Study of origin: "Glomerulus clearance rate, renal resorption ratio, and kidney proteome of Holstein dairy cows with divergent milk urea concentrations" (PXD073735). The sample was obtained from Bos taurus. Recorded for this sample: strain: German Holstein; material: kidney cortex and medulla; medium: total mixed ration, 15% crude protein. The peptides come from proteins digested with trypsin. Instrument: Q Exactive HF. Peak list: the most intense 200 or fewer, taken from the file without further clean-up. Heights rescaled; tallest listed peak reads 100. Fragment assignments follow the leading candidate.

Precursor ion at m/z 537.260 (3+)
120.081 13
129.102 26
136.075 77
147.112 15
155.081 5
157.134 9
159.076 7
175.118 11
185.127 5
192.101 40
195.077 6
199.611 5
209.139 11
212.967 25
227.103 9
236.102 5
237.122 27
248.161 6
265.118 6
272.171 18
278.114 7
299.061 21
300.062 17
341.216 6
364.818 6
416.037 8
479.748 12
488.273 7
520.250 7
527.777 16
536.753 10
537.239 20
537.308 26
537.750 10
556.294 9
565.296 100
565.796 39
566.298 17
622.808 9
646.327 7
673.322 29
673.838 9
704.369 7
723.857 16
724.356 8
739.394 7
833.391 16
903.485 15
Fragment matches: 175.12 = y1 +R, 903.49 = y7, 565.30 = y9^2+ +PE, 622.81 = y10^2+ +D, 673.32 = y11^2+ +T, 723.86 = y12^2+ +T, 265.12 = b2 +YT, 556.29 = y9-18^2+, 237.12 = a2, 227.10 = int(PE), 136.08 = imm. Y, 565.80 = y9^2+ M+1, 566.30 = y9^2+ M+2, 724.36 = y12^2+ M+1
Rank 1: YTTDPETEKELQR
Confidence: 0.99
Elemental formula: C68H108N18O27 | Calculated mass: 1608.7631 Da | Matched intensity: 47% | Backbone bonds with an ion: 6 of 12 | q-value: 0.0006 | Protein's organism: Bos taurus